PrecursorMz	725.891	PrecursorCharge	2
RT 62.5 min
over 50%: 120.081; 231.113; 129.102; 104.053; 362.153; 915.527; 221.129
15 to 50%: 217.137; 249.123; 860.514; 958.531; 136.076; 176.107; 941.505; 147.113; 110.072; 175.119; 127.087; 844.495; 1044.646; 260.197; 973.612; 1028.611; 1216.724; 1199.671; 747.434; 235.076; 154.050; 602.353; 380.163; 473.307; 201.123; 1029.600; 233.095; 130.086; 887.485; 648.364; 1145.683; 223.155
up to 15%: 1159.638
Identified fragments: 147.113 y1, 260.197 y2, 473.307 y4, 602.353 y5, 887.485 y7, 958.531 y8, 249.123 b2, 380.163 b3, 129.102 y1-H2O, 130.086 y1-NH3, 941.505 y8-NH3, 231.113 b2-H2O, 362.153 b3-H2O, 221.129 a2, 233.095 internal TM, 104.053 imm(M), 120.081 imm(F)
Peptide: FTMIANK[Carbamyl]ENVLK
Estimated confidence: 90%
Elemental formula: C64H107N17O19S | Monoisotopic mass: 1449.7650 Da | Intensity explained: 54% | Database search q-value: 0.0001 | Observed mass: 1449.767 Da

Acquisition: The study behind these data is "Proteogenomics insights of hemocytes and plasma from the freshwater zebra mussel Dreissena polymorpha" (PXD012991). Taxon: Dreissena polymorpha. Digested with trypsin. Instrument for these spectra: Q Exactive.